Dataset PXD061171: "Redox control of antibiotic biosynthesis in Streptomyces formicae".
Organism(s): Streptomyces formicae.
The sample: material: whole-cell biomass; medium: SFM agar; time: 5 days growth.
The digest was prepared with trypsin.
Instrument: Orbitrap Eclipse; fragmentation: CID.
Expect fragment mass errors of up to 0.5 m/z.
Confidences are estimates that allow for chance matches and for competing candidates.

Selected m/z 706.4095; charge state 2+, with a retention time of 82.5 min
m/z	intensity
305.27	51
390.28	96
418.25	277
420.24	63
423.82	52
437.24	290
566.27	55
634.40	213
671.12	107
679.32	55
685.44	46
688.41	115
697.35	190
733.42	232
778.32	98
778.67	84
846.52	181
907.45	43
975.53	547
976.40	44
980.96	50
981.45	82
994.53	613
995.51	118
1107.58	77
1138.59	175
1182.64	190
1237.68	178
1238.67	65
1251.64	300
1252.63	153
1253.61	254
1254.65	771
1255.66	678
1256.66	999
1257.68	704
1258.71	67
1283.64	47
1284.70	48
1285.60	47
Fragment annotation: 437.24 = y3, 566.27 = y4, 679.32 = y5, 778.32 = y6, 907.45 = y7, 994.53 = y8, 418.25 = b1, 634.40 = b3, 733.42 = b4, 846.52 = b5, 975.53 = b6, 1138.59 = b7, 1237.68 = b8, 420.24 = y3-NH3, 390.28 = a1, 697.35 = p-H2O^2, 995.51 = y8 isotope, 1238.67 = b8 isotope
Sequence: [+304.2071]-ISEVIEYVR (prob. 99%)
PTMs: a TMTpro tag on the N-terminus | Chemical formula: C58[13C]7H107N13[15N]2O19 | Calculated mass: 1410.8043 Da | Precursor mass error: +0.1 ppm | Matched intensity: 41% | From protein: B-Lactamase (Metallohydrolase) (KY5_6654, A0A291QJC4) | Location: 163-171 | Observed mass: 1410.804 Da | Residues the ladder does not order: none